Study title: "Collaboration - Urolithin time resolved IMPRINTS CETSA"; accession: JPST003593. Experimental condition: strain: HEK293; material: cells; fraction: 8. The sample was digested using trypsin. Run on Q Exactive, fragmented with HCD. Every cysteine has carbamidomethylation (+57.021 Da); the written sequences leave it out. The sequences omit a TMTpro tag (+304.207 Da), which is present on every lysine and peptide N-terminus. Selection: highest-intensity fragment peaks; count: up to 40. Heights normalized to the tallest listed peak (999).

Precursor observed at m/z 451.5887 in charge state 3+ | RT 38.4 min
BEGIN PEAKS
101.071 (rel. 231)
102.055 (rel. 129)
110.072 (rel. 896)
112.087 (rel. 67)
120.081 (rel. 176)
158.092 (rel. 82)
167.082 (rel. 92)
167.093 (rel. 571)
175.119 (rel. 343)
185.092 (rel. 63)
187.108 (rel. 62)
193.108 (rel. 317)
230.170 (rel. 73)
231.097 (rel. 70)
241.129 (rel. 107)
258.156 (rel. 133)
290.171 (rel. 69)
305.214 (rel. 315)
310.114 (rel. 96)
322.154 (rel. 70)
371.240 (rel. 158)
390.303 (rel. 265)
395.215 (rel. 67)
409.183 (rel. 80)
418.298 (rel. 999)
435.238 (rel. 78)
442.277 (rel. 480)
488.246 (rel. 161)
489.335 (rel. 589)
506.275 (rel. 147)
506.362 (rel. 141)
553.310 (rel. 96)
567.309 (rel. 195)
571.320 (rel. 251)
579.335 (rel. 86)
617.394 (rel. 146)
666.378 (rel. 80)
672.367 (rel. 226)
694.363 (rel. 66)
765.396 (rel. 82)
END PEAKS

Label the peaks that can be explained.
y1+ +R (175.119), y2+ +M[Oxidation] (322.154), y3+ +L (435.238), y4+ +A (506.275), b1+ +L (418.298), b2+ +A (489.335), b3+ +Q (617.394), y1-NH3+ (158.092), y2-CH4SO+ (258.156), y3-CH4SO+ (371.240), y4-CH4SO+ (442.277), y5-CH4SO+ (571.320), y6-CH4SO+ (672.367), a1+ (390.303), immonium Q (101.071), immonium E (102.055), immonium R-NH3 (112.087), tag ion (305.214)

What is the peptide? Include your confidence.
LAQTEALM[Oxidation]R - confident, 99%

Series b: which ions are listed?
b1, b2 and b3.

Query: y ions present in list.
y1, y2, y3 and y4.

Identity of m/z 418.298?
The signal at m/z 418.298 corresponds to b1+, namely the first residue (L), charge 1+.